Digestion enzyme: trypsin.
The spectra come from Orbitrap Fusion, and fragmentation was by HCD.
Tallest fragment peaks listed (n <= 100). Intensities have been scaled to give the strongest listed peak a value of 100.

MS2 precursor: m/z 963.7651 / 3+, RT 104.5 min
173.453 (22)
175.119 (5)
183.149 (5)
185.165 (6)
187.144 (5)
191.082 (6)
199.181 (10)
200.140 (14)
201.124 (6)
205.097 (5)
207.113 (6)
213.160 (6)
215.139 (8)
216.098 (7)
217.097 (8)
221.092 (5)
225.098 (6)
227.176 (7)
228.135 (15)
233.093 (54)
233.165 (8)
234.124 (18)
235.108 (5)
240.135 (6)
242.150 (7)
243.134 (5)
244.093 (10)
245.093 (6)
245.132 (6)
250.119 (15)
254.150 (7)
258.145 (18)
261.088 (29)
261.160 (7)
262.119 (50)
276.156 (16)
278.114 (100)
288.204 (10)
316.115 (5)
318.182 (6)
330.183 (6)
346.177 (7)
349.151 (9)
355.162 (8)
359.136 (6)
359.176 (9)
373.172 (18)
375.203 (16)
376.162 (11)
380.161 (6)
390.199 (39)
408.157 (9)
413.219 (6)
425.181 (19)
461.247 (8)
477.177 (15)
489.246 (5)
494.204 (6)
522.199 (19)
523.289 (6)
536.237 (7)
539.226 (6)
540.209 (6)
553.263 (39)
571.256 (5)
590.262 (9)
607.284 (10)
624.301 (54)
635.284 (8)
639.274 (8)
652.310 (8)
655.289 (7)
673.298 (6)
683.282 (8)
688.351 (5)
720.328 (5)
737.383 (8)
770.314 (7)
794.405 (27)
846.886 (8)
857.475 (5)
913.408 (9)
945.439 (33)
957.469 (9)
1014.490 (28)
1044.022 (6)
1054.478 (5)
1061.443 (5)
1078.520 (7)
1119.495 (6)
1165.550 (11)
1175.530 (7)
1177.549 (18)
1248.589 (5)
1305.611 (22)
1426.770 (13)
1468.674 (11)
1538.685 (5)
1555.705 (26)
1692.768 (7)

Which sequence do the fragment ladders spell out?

The precursor ion at m/z 963.7651 carries charge 3+, so its neutral mass is 2888.273 Da.

y series, C-terminal residue first, counted from water plus a proton (19.018):
y2 276.156: +257.138 = a gap that could be E + K, or R + T
y3 390.199: +114.043 = N
y4 553.263: +163.064 = Y
y5 624.301: +71.038 = A
y6 737.383: +113.082 = L/I
y7 794.405: +57.022 = G
y8 957.469: +163.064 = Y
y9 1014.490: +57.021 = G
y10 1177.549: +163.059 = Y
y11 1248.589: +71.040 = A
y12 1305.611: +57.022 = G
y13 1468.674: +163.063 = Y
y14 1555.705: +87.031 = S
y15 1692.768: +137.063 = H
MH+ - last y ion: 1196.51 = residues left unassigned

Reading the b ions from the N-terminus, with a proton (1.007) as the start:
b2 278.114: +277.107 = a gap that could be N + Y
b3 425.181: +147.067 = F
b4 539.226: +114.045 = N
b5 652.310: +113.084 = L/I

Across the two ladders, b 652.310 to the complement of y 1692.768: 545.21 = residues left unassigned

What the steps support is {277.107}FNL{545.21}HSYGAYGYGLAYN{257.138}; they leave the rest open. Mass does not tell L from I, so L stands for either.

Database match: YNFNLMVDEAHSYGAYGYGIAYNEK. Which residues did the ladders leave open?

- YN: calculated 277.106, observed 277.107
- MVDEA: calculated 545.216, observed 545.21
- EK: calculated 257.138, observed 257.138
Total: 2888.275 Da calculated, 2888.273 Da from the precursor.

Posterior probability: 99%
Interpreted peaks: 200.14 (internal-NL-CO); 207.11 (internal-AY-CO); 216.10 (internal-NE-CO); 221.09 (internal-YG); 225.10 (internal-HS); 228.14 (internal-NL); 234.12 (internal-NF-CO); 235.11 (internal-AY); 242.15 (internal-GIA); 244.09 (internal-NE); 245.13 (internal-LM); 250.12 (a2); 258.15 (y2-H2O); 261.09 (b2-NH3); 262.12 (internal-NF); 276.16 (y2); 278.11 (b2); 316.12 (internal-DEA); 349.15 (internal-AYN); 359.18 (internal-NLM); 373.17 (y3-NH3); 375.20 (internal-FNL); 376.16 (internal-NFN); 390.20 (y3); 408.16 (b3-NH3); 425.18 (b3); 489.25 (internal-NFNL); 522.20 (b4-NH3); 536.24 (y4-NH3); 539.23 (b4); 553.26 (y4); 624.30 (y5); 635.28 (b5-NH3); 652.31 (b5); 737.38 (y6); 794.41 (y7); 846.89 (y15++); 957.47 (y8); 1014.49 (y9); 1119.50 (y20++); 1177.55 (y10); 1248.59 (y11); 1305.61 (y12); 1468.67 (y13); 1538.69 (y14-NH3); 1555.71 (y14); 1692.77 (y15)